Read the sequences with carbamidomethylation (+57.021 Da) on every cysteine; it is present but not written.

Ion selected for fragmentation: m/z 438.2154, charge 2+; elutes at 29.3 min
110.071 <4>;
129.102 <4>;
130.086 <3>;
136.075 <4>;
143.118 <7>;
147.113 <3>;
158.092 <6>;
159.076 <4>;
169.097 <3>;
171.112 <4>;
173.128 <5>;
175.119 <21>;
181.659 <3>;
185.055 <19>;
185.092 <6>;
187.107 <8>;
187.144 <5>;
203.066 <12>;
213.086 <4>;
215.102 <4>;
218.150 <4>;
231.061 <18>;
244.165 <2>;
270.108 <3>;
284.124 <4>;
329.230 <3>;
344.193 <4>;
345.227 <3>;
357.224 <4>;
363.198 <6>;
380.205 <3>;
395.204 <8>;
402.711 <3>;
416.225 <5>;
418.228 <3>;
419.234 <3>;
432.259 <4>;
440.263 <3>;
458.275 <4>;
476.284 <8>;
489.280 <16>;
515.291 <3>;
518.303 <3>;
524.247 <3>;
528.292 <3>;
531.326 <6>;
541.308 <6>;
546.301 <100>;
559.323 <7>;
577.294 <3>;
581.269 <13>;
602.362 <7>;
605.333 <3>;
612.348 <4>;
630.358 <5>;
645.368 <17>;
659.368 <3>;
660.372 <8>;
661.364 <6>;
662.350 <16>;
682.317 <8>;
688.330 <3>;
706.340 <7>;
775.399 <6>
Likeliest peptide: DDVGGSGLR [very strong, 99%]
PTMs: none
Elemental formula: C34H58N12O15
Theoretical neutral mass: 874.4145 Da
Precursor mass error: +2.0 ppm
Matched intensity: 47%
Cleavages seen: 6 of 8
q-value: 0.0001
Taxon: Mycobacterium tuberculosis
Residues the ladder does not order: G7-L8
Interpreted peaks: {"175.119": "y1", "345.227": "y3", "432.259": "y4", "489.280": "y5", "546.301": "y6", "645.368": "y7", "231.061": "b2", "158.092": "y1-NH3", "528.292": "y6-H2O", "203.066": "a2", "143.118": "internal-GL-CO", "171.112": "internal-GL", "187.107": "internal-DV-CO", "215.102": "internal-DV"}
Probably co-isolated: RTVTTATGEGYR, charge 3, m/z 437.89; its peaks: b3 357.224, y3 395.204, b4 458.275, y4 524.247, b5 559.323, y5 581.269, b6 630.358, y6 682.317

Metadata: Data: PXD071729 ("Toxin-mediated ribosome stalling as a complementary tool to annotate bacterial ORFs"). The sample was sourced from Mycobacterium tuberculosis H37Rv. The digesting enzyme was trypsin. Data acquired on Orbitrap Eclipse.